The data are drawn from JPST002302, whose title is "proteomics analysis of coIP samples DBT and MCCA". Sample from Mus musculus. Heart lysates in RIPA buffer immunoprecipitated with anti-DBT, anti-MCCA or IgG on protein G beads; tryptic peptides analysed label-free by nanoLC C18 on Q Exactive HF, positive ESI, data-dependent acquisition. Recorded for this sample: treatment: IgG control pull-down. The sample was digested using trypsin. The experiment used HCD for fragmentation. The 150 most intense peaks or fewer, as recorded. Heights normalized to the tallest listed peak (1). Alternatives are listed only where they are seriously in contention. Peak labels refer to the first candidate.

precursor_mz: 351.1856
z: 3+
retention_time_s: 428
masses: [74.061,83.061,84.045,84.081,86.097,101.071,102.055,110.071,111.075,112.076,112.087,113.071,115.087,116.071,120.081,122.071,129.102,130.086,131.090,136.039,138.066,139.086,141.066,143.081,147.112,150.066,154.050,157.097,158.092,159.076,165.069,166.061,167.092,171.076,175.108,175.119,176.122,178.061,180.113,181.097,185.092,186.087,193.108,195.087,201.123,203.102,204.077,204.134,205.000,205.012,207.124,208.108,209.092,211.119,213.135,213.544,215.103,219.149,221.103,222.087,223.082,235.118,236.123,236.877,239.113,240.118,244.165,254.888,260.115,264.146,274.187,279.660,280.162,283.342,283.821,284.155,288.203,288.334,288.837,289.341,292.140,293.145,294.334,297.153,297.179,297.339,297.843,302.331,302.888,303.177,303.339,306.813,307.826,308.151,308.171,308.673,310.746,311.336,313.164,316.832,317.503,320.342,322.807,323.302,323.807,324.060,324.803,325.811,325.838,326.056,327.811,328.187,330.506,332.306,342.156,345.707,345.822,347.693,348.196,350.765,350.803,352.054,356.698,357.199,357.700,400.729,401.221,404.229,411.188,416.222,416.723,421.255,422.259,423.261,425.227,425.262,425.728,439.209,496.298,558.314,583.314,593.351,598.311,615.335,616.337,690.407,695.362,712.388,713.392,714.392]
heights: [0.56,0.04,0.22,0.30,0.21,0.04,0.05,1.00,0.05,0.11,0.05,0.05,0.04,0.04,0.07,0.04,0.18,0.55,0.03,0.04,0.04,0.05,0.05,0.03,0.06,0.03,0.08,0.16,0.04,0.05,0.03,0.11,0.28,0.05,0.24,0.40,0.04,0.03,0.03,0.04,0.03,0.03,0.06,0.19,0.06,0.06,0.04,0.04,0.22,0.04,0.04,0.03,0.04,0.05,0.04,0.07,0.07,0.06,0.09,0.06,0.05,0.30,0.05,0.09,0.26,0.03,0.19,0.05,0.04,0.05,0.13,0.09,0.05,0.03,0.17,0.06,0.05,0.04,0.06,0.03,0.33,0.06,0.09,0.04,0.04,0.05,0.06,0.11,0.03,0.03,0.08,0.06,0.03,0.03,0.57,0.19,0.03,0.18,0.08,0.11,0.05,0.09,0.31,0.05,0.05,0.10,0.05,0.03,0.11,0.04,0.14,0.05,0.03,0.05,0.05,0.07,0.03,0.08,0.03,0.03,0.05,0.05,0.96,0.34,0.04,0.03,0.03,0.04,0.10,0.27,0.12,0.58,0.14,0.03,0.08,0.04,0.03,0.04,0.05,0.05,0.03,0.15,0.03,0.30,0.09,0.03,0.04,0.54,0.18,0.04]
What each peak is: y1 +R 175.119, y2 +V 274.187, y3 +F 421.255, y4 +H[Carbamidomethyl] 615.335, y4 2+ 308.171, y5 +P 712.388, y5 2+ 356.698, y6 2+ +H 425.227, y6 3+ 283.821, y7 3+ +T 317.503, b2 +TT 203.102, y1-NH3 158.092, y3-NH3 404.229, y4-NH3 598.311, y5-NH3 695.362, b2-H2O 185.092, a1 74.061, a2 175.108, int(PH[Carbamidomethyl]F) 439.209, immonium H 110.071, immonium R-NH3 112.087, immonium F 120.081, immonium H isotope 111.075, y1 isotope 176.122, y6 3+ isotope 284.155, y4 2+ isotope 308.673, y5 2+ isotope 357.199, y5 2+ 2nd isotope 357.700, y3 isotope 422.259, y3 2nd isotope 423.261, y6 2+ isotope 425.728, y4 isotope 616.337, y5 isotope 713.392, y5 2nd isotope 714.392
Candidates:
  TTHPH[Carbamidomethyl]FVR, moderate